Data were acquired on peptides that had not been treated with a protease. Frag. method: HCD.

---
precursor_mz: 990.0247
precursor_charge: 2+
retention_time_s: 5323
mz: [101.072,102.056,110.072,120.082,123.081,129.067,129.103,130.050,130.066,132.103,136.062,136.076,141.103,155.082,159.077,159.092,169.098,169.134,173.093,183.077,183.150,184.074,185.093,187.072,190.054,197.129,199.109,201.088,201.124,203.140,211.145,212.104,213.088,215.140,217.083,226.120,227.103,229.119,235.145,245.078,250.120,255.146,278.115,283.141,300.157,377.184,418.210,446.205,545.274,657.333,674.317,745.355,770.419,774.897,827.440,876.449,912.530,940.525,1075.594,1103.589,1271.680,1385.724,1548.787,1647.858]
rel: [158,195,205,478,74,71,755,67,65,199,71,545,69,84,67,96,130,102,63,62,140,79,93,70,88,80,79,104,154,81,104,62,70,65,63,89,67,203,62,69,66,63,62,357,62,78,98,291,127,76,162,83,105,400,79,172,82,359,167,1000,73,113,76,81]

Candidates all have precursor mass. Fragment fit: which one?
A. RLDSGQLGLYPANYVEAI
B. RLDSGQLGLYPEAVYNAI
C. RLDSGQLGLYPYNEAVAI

Choice A (RLDSGQLGLYPANYVEAI). Counting the matched b and y ions gives 13 for A, 8 for B and 8 for C.

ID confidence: 0.99
Peak assignments: 101.072 (immonium Q), 102.056 (immonium E), 132.103 (y1+), 136.076 (immonium Y), 203.140 (y2+), 283.141 (internal-PAN), 300.157 (internal-VEA), 377.184 (internal-NYV), 446.205 (internal-YPAN), 545.274 (internal-PANYV), 657.333 (b6+), 674.317 (internal-PANYVE), 770.419 (b7+), 774.897 (b14++), 827.440 (b8+), 876.449 (y8+), 912.530 (a9+), 940.525 (b9+), 1075.594 (a10+), 1103.589 (b10+), 1271.680 (b12+), 1385.724 (b13+), 1548.787 (b14+), 1647.858 (b15+)